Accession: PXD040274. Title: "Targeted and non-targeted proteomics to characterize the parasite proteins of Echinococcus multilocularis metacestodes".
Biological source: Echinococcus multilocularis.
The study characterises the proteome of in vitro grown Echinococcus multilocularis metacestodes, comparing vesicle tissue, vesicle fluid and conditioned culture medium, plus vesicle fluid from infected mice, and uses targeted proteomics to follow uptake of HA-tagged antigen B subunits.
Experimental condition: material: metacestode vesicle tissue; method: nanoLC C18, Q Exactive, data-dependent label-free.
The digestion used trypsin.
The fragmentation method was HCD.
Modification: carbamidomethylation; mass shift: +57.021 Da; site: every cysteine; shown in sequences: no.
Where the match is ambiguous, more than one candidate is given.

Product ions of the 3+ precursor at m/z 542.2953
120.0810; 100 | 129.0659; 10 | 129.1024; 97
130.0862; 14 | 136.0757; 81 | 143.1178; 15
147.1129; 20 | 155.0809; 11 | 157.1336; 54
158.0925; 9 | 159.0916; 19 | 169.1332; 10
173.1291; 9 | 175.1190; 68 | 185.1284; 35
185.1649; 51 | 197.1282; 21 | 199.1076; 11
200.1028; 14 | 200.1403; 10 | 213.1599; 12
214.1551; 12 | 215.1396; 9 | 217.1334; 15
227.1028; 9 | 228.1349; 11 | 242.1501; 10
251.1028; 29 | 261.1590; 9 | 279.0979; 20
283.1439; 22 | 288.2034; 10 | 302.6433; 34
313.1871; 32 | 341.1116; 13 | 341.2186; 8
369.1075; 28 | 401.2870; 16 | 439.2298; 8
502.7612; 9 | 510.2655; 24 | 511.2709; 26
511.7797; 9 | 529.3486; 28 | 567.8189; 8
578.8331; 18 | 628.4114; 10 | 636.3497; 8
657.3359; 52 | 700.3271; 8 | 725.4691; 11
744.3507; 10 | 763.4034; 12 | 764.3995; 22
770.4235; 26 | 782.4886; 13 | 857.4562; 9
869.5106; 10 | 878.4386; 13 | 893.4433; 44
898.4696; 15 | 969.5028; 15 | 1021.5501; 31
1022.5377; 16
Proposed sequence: VLDYIKEQNTFVR
ID confidence: near certain, 99%
Molecular formula: C74H117N19O22 | Cleavages seen: 8 of 12 | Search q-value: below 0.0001 | Neutral mass: 1623.864 Da | Residues the ladder does not order: D3-Y4, N9-V12
Ions assigned:
ion	m/z
y1	175.1190
y5	636.3497
y6	764.3995
y7	893.4433
y8	1021.5501
y8 2+	511.2709
y9 2+	567.8189
y12 2+	763.4034
b2	213.1599
y1-NH3	158.0925
y8-NH3 2+	502.7612
a2	185.1649
immonium F	120.0810
immonium Y	136.0757